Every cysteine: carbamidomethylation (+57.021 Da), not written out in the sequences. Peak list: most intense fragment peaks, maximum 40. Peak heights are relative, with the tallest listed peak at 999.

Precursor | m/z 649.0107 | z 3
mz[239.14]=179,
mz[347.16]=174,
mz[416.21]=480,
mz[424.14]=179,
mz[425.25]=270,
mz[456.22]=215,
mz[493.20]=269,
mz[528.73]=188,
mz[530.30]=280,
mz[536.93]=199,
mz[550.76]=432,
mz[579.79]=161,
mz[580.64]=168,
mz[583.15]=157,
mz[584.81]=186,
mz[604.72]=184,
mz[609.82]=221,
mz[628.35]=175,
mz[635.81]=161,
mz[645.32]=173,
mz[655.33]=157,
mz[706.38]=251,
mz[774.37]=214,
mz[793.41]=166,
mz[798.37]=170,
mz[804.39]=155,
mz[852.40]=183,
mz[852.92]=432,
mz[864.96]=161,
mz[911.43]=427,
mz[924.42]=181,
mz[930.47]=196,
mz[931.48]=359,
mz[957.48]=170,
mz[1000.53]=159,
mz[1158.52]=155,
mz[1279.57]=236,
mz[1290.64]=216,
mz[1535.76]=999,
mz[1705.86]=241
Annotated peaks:
int(PEHE) 493.20
y11^2 655.33
y7 793.41
y8 930.47
y13 1535.76
Peptide: KIPAPEHEIHYTLPDGK 90%
Modified residues: none
Elemental formula: C89H137N23O26
Theoretical neutral mass: 1944.0105 Da
Mass error: -0.1 ppm
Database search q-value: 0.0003
Observed mass: 1944.010 Da
Order taken from the database: K1-A4, P5-E6, H7-I9, Y11-K17

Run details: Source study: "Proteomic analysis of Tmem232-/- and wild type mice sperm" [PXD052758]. The sample analysed here came from Mus musculus. Conditions of this sample: material: sperm from caudal epididymis; time: 8 weeks old; multiplexed genotypes: Tmem232 knockout and wild type. Digest: trypsin. Data were collected on timsTOF Pro. Multiply charged fragments may be listed at their singly charged m/z, since the data were charge-deconvoluted.